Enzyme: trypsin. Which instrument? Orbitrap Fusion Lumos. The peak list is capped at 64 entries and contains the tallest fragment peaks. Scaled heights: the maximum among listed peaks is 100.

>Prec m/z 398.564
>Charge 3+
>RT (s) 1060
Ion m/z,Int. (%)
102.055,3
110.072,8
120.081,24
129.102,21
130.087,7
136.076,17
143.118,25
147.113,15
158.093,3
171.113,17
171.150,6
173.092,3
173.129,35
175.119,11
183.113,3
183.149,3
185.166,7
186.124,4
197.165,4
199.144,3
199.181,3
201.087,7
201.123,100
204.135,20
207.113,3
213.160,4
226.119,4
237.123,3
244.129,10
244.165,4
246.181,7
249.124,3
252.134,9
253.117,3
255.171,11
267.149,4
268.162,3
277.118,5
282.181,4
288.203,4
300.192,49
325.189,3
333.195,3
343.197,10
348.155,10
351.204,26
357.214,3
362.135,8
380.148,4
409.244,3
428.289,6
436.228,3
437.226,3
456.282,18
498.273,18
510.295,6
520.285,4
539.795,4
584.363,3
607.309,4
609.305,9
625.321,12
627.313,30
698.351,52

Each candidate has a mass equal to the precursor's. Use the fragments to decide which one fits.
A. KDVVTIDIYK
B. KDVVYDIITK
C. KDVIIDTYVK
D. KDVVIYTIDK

Answer: C
Tally of matched b and y ions: 3 for A, 3 for B, 8 for C and 3 for D.

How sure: 99%
Annotated peaks:
129.102 → y1-18
130.087 → y1-17
136.076 → imm Y
147.113 → y1
226.119 → b2-18
244.129 → b2
246.181 → y2
325.189 → b3-18
343.197 → b3
409.244 → y3
428.289 → a4
456.282 → b4
510.295 → y4
607.309 → y5-18
625.321 → y5